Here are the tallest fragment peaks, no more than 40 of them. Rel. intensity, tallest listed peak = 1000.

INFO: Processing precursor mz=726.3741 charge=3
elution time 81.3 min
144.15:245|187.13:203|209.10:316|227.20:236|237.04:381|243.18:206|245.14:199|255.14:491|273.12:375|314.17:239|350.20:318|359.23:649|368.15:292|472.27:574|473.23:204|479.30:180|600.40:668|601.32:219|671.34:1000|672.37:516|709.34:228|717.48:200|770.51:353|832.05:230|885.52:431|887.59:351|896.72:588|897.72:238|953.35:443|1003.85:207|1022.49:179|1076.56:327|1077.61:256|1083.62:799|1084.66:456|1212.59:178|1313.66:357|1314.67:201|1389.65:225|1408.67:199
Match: (ac)-ETIELVHTEPTDVAQLPSR (likely)
Observed mass: 2176.100 Da
Assigned peaks:
144.15: a1
245.14: a2 or y2-NH3
255.14: b2-H2O
273.12: b2
359.23: y3
368.15: b3-H2O
472.27: y4
473.23: y4 isotope
600.40: y5
601.32: y5 isotope
671.34: y6
672.37: y6 isotope
709.34: b6-H2O
770.51: y7
832.05: y15 2+
885.52: y8
887.59: y16-H2O 2+
896.72: y16 2+
953.35: y17 2+
1003.85: y18 2+
1076.56: b9-H2O
1077.61: b9-H2O isotope
1083.62: y10
1084.66: y10 isotope
1212.59: y11
1313.66: y12
1314.67: y12 isotope
1389.65: b12-H2O

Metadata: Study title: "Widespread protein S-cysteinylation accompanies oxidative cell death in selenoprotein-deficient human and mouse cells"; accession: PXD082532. Species in the dataset: Homo sapiens and Mus musculus. The sample: extract: in-gel tryptic digest. The proteins underwent trypsin digestion. Spectra from Orbitrap Fusion Lumos, fragmentation method HCD. Fragment tolerance: 0.5 m/z.